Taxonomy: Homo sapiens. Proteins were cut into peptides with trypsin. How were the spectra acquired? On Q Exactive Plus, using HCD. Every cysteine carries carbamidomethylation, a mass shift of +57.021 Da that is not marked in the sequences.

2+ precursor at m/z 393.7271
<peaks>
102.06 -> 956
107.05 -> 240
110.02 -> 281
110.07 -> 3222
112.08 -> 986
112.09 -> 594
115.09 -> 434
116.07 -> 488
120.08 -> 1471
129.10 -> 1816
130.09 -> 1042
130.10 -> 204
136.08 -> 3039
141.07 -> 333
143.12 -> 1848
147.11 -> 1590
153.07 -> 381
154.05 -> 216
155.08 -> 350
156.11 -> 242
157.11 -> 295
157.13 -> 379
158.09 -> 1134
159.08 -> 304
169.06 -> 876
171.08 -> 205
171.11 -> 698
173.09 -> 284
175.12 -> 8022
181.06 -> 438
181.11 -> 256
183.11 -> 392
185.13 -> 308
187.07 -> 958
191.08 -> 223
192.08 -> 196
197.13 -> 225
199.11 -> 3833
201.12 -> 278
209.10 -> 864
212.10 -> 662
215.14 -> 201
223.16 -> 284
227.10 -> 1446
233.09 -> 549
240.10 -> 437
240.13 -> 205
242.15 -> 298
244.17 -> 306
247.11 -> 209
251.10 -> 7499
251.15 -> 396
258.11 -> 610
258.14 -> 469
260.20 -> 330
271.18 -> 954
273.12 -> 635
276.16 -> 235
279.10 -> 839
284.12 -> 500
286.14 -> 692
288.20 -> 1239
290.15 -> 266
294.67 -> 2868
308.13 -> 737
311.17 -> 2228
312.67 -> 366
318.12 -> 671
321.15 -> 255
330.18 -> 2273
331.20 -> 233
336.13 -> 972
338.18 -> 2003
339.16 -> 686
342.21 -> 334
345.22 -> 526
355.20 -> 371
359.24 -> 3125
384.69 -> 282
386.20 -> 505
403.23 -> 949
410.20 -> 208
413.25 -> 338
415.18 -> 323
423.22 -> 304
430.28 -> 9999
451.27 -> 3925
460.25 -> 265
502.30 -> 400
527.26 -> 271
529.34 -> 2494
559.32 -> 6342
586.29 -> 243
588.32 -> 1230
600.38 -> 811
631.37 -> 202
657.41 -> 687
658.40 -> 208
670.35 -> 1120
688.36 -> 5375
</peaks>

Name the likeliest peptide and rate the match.
  EGAVAALR - 99%

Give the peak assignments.
102.06 is a1, 112.09 is imm R-NH3, 157.11 is y1-H2O, 158.09 is y1-NH3, 159.08 is a2, 169.06 is b2-H2O, 175.12 is y1, 187.07 is b2, 240.10 is b3-H2O, 242.15 is int(AVA), 258.11 is b3, 271.18 is y2-NH3, 288.20 is y2, 339.16 is b4-H2O, 342.21 is y3-NH3, 359.24 is y3, 410.20 is b5-H2O, 413.25 is y4-NH3, 430.28 is y4, 529.34 is y5, 600.38 is y6

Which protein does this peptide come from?
Serine/threonine-protein kinase mTOR (MTOR, P42345), residues 207 to 214.

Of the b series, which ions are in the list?
b2 and b3.

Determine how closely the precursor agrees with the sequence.
The expected m/z is 393.7271, making the error +0.1 ppm.